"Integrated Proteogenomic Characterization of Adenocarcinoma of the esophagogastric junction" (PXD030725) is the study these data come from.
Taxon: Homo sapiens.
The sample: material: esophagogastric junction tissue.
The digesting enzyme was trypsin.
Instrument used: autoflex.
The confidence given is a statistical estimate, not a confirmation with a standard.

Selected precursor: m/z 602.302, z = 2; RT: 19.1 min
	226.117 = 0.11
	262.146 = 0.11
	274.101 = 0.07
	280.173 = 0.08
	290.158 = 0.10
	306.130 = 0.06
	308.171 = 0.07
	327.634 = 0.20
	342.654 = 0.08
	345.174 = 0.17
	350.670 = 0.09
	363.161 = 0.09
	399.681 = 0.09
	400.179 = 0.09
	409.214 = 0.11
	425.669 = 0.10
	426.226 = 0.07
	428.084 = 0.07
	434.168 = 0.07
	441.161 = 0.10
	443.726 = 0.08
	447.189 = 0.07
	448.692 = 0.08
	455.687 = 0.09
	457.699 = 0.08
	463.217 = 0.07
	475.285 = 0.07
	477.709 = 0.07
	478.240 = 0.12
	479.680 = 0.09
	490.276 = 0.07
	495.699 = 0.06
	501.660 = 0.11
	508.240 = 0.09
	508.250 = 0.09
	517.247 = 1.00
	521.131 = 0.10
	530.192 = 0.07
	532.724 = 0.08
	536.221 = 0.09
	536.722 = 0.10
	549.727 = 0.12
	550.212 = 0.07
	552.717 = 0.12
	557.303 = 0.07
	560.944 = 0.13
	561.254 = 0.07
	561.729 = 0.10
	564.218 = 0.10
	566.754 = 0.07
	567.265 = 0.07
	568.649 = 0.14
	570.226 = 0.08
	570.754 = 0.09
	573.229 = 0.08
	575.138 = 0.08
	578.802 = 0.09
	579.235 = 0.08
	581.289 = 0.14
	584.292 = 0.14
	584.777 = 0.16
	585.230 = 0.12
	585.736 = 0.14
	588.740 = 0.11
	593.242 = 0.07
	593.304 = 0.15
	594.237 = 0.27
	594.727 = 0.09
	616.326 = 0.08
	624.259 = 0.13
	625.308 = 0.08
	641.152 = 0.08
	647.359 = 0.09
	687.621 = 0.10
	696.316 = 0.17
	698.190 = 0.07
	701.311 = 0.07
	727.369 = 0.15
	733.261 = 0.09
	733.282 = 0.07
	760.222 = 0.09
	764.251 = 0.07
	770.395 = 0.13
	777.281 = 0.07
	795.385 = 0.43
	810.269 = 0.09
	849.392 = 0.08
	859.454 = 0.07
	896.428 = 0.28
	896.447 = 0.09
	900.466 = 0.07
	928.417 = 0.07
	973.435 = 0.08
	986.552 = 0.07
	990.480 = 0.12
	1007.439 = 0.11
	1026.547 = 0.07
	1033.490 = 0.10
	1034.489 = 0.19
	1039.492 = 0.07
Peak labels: 581.29: y5, 696.32: y6 +D, 795.39: y7 +V, 896.43: y8 +T, 1033.49: y9 +H, 517.25: y9²⁺, 308.17: b3 +AVH, 409.21: b4 +T, 508.25: y9-H2O²⁺, 290.16: b3-H2O, 490.28: b5-H2O, 1039.49: b10-H2O, 280.17: a3, 593.30: precursor-H2O²⁺, 463.22: int TVDF
Call: AVHTVDFTADK (confidence 0.99)
Modifications: none; Chemical formula: C53H82N14O18; Calculated mass: 1202.5932 Da; Explained intensity: 26%; Protein's organism: Homo sapiens; Measured neutral mass: 1202.589 Da